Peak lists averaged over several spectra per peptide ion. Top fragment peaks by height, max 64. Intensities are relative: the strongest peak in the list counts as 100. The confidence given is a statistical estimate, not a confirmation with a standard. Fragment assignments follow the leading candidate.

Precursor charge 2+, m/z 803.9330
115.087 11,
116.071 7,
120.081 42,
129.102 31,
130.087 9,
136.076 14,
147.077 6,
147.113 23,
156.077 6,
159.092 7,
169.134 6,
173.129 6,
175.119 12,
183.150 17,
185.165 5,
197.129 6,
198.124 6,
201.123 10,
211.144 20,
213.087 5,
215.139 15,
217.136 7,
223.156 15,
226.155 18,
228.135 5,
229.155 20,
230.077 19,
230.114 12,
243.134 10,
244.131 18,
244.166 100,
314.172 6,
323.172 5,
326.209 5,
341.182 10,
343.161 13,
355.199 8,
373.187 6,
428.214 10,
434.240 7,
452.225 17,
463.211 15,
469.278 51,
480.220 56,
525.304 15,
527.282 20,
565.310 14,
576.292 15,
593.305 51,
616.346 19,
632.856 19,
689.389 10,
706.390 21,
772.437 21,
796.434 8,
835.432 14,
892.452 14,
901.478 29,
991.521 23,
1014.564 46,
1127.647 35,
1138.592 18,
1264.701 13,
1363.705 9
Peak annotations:
120.081 → immonium F
129.102 → y(1)-H2O+
130.087 → y(1)-NH3+
147.113 → y(1)+
215.139 → internal IE-CO
226.155 → y(2)-H2O+
230.077 → b(2)+
243.134 → internal IE
244.166 → y(2)+
323.172 → internal PQP
343.161 → b(3)+
355.199 → y(3)-NH3+
373.187 → internal FPQ
452.225 → a(4)+
469.278 → y(4)+
480.220 → b(4)+
565.310 → a(5)+
593.305 → b(5)+
616.346 → y(5)+
632.856 → y(11)++
706.390 → b(6)+
772.437 → y(7)+
835.432 → b(7)+
892.452 → b(8)+
901.478 → y(8)+
991.521 → b(9)+
1014.564 → y(9)+
1127.647 → y(10)+
1138.592 → b(10)+
1264.701 → y(11)+
1363.705 → b(12)+
Leading candidate: NDLHLIEGVFPQPK (secure)
Mods: none
Monoisotopic mass: 1605.8515 Da
Explained intensity: 69%
Cleavages seen: 11 of 13
Order not shown by the fragments: N1-D2, P11-Q12

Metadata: Origin (species): Escherichia coli. Acquired with HCD fragmentation.